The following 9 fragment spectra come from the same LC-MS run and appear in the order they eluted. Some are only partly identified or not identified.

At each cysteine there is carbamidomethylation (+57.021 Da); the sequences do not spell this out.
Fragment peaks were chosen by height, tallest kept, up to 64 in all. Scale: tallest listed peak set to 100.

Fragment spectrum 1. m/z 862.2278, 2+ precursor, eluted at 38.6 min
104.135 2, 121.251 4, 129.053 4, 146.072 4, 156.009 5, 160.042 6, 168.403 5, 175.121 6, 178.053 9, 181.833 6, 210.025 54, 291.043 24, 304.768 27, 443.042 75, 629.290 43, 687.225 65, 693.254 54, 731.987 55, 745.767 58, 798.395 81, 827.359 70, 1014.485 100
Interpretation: unassigned

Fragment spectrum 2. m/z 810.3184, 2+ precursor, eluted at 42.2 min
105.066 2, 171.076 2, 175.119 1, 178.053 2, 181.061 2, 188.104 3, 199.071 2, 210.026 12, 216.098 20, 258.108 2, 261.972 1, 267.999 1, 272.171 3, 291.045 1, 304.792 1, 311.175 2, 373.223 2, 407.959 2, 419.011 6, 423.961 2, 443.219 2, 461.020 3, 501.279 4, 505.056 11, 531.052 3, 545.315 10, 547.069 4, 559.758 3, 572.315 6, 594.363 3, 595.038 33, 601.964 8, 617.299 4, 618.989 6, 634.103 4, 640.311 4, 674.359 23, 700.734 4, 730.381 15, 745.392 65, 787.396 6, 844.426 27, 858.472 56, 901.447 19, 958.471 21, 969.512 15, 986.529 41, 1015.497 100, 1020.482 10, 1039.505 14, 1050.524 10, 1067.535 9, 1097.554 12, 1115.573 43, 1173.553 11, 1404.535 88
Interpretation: no peptide assigned
Seems to contain ions of: NTLNIRDPDGGTSAGGGGGGTAQTPR/3 at m/z 809.73, with 175.119 [y(1)]; 216.098 [b(2)]; 272.171 [y(2)]; 501.279 [y(4)]; 572.315 [y(5)]; 730.381 [y(7)]; 844.426 [y(9)]; 901.447 [y(10)]; 958.471 [y(11)]; 1015.497 [y(12)]; 1173.553 [y(14)]

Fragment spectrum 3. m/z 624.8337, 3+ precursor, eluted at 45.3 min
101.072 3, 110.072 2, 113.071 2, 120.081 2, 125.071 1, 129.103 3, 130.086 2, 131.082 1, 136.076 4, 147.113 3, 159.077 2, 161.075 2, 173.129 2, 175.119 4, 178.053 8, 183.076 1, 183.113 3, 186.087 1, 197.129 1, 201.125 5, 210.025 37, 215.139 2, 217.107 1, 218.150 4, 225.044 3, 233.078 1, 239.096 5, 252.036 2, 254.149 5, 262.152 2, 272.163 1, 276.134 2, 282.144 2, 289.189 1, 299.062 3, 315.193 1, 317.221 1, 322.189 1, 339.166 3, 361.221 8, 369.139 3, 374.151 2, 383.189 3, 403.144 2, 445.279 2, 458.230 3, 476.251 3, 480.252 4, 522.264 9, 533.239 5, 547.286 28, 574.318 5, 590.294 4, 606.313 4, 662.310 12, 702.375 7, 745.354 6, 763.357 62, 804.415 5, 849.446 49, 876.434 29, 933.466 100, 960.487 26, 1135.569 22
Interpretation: none found
Seems to contain ions of: LSAQFQEQVAK/2 at m/z 624.83, with 147.113 [y(1)]; 201.125 [b(2)]; 218.150 [y(2)]; 272.163 [b(3)]; 317.221 [y(3)]; 445.279 [y(4)]; 547.286 [b(5)]; 574.318 [y(5)]; 702.375 [y(6)]; 849.446 [y(7)]; 1135.569 [y(10)]

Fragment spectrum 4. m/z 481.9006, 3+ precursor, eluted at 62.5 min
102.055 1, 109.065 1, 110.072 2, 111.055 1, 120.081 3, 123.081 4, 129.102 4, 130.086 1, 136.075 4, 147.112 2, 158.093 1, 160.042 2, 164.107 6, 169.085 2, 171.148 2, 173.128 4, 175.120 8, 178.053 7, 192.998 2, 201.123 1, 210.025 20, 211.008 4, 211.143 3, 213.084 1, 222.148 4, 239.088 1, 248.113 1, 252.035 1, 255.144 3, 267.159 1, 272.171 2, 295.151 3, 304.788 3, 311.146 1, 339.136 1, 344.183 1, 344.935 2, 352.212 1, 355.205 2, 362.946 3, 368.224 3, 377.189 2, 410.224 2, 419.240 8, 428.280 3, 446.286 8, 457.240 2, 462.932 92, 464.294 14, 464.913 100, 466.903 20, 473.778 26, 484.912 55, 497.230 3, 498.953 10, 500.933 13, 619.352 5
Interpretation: no reliable match

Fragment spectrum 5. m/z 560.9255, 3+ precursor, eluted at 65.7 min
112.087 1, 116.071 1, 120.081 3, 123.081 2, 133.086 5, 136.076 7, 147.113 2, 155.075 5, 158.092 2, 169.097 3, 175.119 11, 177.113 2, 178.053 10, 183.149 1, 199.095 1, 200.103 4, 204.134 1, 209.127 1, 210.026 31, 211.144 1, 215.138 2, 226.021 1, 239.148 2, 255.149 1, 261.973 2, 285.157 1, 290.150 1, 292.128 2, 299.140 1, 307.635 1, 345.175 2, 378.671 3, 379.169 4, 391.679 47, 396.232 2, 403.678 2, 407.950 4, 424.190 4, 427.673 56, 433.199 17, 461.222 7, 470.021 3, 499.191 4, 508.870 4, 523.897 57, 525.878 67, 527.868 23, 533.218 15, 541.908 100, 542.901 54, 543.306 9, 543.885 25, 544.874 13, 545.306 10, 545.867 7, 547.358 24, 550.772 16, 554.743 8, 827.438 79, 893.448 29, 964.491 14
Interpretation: not identified

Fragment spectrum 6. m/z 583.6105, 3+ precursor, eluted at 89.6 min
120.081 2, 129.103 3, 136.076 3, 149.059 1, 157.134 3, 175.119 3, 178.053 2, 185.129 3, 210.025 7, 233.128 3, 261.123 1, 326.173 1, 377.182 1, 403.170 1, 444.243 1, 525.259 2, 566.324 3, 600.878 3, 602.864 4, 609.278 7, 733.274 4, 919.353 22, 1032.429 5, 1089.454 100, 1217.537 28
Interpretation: not identified

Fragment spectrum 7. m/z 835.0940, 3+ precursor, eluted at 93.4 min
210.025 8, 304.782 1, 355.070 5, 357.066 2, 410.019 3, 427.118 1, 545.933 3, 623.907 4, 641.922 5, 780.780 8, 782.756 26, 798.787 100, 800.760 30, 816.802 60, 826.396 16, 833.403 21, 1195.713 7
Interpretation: no reliable match

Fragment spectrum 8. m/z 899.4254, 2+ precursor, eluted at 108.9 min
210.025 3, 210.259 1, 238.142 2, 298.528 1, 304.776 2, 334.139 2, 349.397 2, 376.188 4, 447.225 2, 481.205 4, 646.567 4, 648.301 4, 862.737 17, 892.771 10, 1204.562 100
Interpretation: none found

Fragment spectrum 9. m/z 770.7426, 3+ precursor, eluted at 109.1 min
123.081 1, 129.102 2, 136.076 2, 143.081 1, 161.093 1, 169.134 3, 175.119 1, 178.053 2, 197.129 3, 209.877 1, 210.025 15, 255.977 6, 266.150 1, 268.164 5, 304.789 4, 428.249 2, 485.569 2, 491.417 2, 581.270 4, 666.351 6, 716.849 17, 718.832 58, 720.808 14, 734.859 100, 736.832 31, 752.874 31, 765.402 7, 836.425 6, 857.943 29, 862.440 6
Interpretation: unknown

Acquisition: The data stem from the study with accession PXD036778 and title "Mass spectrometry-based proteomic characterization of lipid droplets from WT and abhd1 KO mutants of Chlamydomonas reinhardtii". Sample origin: Chlamydomonas reinhardtii. Sample details: material: isolated lipid droplets; treatment: nitrogen starvation; genotype: abhd1-2 knockout. Digestion enzyme: trypsin. Instrument = Q Exactive HF.